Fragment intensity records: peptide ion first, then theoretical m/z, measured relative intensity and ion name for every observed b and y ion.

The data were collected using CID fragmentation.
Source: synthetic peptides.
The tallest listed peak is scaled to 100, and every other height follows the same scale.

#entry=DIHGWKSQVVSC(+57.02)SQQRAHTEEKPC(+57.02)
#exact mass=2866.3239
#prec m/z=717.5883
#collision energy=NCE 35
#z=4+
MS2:
212.103	1% b4^2
229.118	1% b2
246.462	1% b6^3
267.123	1% y4^2
275.473	1% b7^3
276.101	18% y2
305.143	1% b5^2
318.159	1% b8^3
324.480	1% y8^3
351.182	1% b9^3
366.177	11% b3
369.190	1% b6^2
376.514	1% y9^3
382.168	1% y6^2
384.205	1% b10^3
404.196	4% y3
412.706	3% b7^2
413.216	2% b11^3
419.200	1% y10^3
423.199	5% b4
450.698	3% y7^2
461.886	4% y11^3
466.559	1% b12^3
476.735	2% b8^2
486.216	1% y8^2
490.897	2% y12^3
495.570	2% b13^3
533.239	7% y4
538.256	4% b14^3
544.240	5% y13^3
564.267	4% y9^2
573.251	10% y14^3
575.804	6% b10^2
606.274	5% y15^3
609.278	11% b5
619.320	5% b11^2
628.296	12% y10^2
639.297	4% y16^3
656.655	27% b17^3
662.281	7% y5
681.983	15% y17^3
699.335	12% b12^2
702.341	11% b18^3
710.993	1% y18^3
735.841	17% y12^2
736.024	17% b19^3
737.373	9% b6
753.692	15% y19^3
763.329	10% y6
779.038	4% b20^3
806.880	6% b14^2
815.718	40% y20^3
815.857	40% y13^2
822.052	13% b21^3
824.405	5% b7
859.373	100% y14^2
864.751	22% b22^3
870.910	5% b15^2
880.412	21% y22^3
897.102	3% b23^3
900.388	11% y7
908.907	50% y15^2
952.464	4% b8
958.441	18% y16^2
971.425	3% y8
984.479	6% b17^2
1022.470	5% y17^2
1051.532	5% b9
1065.986	11% y18^2
1103.532	1% b19^2
1127.526	1% y9
1130.034	1% y19^2
1150.600	3% b10
1232.575	1% b21^2
1237.632	1% b11
1251.584	1% y21^2
1255.585	1% y10
1296.622	1% b22^2
1320.114	1% y22^2
1376.656	1% y23^2
1383.643	1% y11
1397.663	1% b12
1470.675	1% y12
1484.695	1% b13
1612.754	1% b14
1630.706	1% y13
1740.812	1% b15

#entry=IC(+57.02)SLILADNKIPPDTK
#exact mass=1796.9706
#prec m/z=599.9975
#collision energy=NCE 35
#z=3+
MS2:
182.097	1% y3^2
248.160	10% y2
274.122	9% b2
279.150	1% y5^2
335.692	1% y6^2
361.154	3% b3
363.187	1% y3
456.761	5% y8^2
460.240	1% y4
474.238	4% b4
514.275	7% y9^2
549.793	4% y10^2
557.293	25% y5
606.335	1% y11^2
621.350	2% b11^2
662.877	13% y12^2
670.377	6% y6
700.406	3% b6
718.403	1% b13^2
719.419	10% y13^2
762.935	100% y14^2
771.443	5% b7
798.472	4% y7
826.440	3% b15^2
842.951	29% y15^2
886.470	2% b8
912.515	2% y8
1000.513	5% b9
1027.542	1% y9
1098.579	1% y10
1128.608	3% b10
1211.663	1% y11
1241.692	9% b11

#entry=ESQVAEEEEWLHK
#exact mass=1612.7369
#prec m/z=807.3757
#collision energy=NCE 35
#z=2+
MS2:
284.172	6% y2
345.140	7% b3
397.256	8% y3
421.214	1% y6^2
444.209	6% b4
485.735	1% y7^2
515.246	5% b5
550.256	1% y8^2
583.335	22% y4
585.775	6% y9^2
635.309	7% y10^2
644.289	5% b6
699.338	10% y11^2
712.378	17% y5
734.323	3% b12^2
742.854	14% y12^2
773.331	3% b7
841.420	24% y6
902.374	5% b8
970.463	43% y7
1031.416	8% b9
1099.505	58% y8
1170.543	100% y9
1217.496	7% b10
1269.611	24% y10
1330.580	7% b11
1397.670	1% y11
1467.639	14% b12

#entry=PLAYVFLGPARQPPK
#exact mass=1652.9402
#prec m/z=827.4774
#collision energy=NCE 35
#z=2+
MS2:
244.166	3% y2
282.181	12% b3
341.218	27% y3
397.238	1% y7^2
425.748	1% y8^2
445.245	15% b4
469.277	2% y4
482.290	1% y9^2
544.313	14% b5
555.825	3% y10^2
593.343	2% b11^2
605.359	3% y11^2
625.378	8% y5
657.372	7% b12^2
686.890	10% y12^2
691.381	26% b6
696.415	3% y6
705.898	12% b13^2
722.409	18% y13^2
754.425	4% b14^2
778.951	3% y14^2
793.468	49% y7
804.465	24% b7
850.489	100% y8
861.487	9% b8
958.540	1% b9
963.573	37% y9
1029.577	4% b10
1110.642	58% y10
1185.678	21% b11
1209.710	18% y11
1313.736	66% b12
1372.774	5% y12
1410.789	1% b13
1443.811	3% y13
1507.842	1% b14
1556.895	1% y14

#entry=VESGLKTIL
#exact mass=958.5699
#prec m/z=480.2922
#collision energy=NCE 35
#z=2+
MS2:
229.118	40% b2
245.186	5% y2
294.210	1% y5^2
316.150	5% b3
322.721	1% y6^2
346.234	2% y3
358.203	1% b7^2
366.237	1% y7^2
373.172	1% b4
414.745	8% b8^2
430.758	2% y8^2
474.329	5% y4
486.256	3% b5
587.413	4% y5
614.351	2% b6
644.434	9% y6
715.398	8% b7
731.466	100% y7
828.483	25% b8
860.509	3% y8

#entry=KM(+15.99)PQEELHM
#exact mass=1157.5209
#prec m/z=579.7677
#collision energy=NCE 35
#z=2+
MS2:
251.128	5% b4^2
265.126	1% y4^2
276.138	16% b2
287.117	13% y2
315.649	1% b5^2
373.190	1% b3
380.171	2% b6^2
393.676	1% y6^2
400.201	13% y3
436.713	1% b7^2
442.203	7% y7^2
501.249	3% b4
505.242	74% b8^2
515.720	41% y8^2
529.244	7% y4
630.292	4% b5
658.286	7% y5
759.334	14% b6
786.345	41% y6
872.418	29% b7
883.398	100% y7
1009.477	1% b8
1030.433	21% y8

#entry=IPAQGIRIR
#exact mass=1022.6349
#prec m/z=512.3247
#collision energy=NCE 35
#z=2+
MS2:
175.119	43% y1
211.144	3% b2
279.198	1% y4^2
282.181	2% b3
288.203	4% y2
307.708	1% y5^2
368.727	2% b7^2
371.738	7% y6^2
407.256	12% y7^2
410.240	2% b4
425.269	1% b8^2
444.304	2% y3
455.783	100% y8^2
467.261	2% b5
557.388	2% y4
580.345	1% b6
614.410	8% y5
736.446	9% b7
742.468	8% y6
813.505	8% y7
849.531	17% b8
910.558	2% y8

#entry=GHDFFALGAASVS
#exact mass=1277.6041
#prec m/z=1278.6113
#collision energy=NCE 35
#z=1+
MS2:
434.225	1% y5
457.183	1% b4
491.246	1% y6
604.251	3% b5
604.330	3% y7
675.289	7% b6
675.367	7% y8
788.373	19% b7
822.436	1% y9
845.394	9% b8
916.431	30% b9
969.504	4% y10
987.468	55% b10
1074.500	27% b11
1084.531	3% y11
1173.569	100% b12
1221.590	1% y12